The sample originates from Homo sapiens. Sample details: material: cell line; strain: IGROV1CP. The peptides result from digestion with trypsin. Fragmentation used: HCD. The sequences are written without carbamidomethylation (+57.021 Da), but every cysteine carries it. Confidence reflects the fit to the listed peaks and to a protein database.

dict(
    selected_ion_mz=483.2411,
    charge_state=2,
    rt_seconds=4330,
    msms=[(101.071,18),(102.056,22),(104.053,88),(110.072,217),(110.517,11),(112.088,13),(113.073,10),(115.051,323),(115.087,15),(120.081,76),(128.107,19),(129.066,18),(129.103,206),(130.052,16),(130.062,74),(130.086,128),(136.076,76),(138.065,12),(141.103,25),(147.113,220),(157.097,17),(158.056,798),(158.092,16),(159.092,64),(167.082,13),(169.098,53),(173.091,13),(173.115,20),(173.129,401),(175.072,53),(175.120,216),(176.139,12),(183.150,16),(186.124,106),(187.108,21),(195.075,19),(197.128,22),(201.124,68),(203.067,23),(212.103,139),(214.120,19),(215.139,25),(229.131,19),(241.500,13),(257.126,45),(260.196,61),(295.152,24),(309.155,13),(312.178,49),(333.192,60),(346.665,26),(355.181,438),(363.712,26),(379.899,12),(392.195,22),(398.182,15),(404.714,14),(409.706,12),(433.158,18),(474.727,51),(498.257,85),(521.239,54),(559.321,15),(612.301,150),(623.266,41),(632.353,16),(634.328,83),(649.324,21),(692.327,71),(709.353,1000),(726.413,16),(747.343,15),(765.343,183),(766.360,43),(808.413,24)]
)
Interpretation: [+43.0058]-NVPNWHR
Match confidence: 99%
Precursor error: +5.1 ppm | Backbone bonds with an ion: 6 of 6 | Protein: GTP-binding nuclear protein Ran (RAN, P62826) | Species: Homo sapiens | Observed mass: 964.468 Da | Stretches of unproven order: none
Fragment ions:
mz,ion
110.07,Imm-H
112.09,Imm-R-NH3
130.06,a1
158.06,b1
158.09,y1-NH3
159.09,Imm-W
175.12,y1
197.13,internal VP
212.10,internal PN
229.13,a2
257.13,b2
295.15,y2-NH3
312.18,y2
346.67,y5-NH3²⁺
355.18,y5²⁺
398.18,internal PNW
404.71,y6²⁺
474.73,p-NH3²⁺
498.26,y3
612.30,y4
692.33,y5-NH3
709.35,y5